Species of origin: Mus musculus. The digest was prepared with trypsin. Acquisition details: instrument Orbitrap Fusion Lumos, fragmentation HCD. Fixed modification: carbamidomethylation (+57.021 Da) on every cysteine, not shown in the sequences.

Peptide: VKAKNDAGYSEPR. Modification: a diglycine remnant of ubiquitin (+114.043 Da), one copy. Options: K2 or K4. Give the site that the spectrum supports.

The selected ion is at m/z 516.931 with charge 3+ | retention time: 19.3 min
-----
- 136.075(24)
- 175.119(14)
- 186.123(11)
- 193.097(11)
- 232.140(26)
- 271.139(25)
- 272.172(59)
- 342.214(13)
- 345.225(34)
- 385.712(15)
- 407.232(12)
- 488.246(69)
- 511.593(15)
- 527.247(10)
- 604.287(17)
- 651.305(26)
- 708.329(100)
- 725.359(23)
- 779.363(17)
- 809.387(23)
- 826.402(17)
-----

The site that agrees with b2 at 342.214 and y11++ at 604.287 is K2 and not K4. Site: K2. Peptide: VK(+114.04)AKNDAGYSEPR.

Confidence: secure
Matched peaks: 136.075 (immonium Y), 175.119 (y1), 272.172 (y2), 342.214 (b2), 385.712 (b6++), 488.246 (y4), 604.287 (y11++), 651.305 (y5), 708.329 (y6), 725.359 (y12++), 779.363 (y7)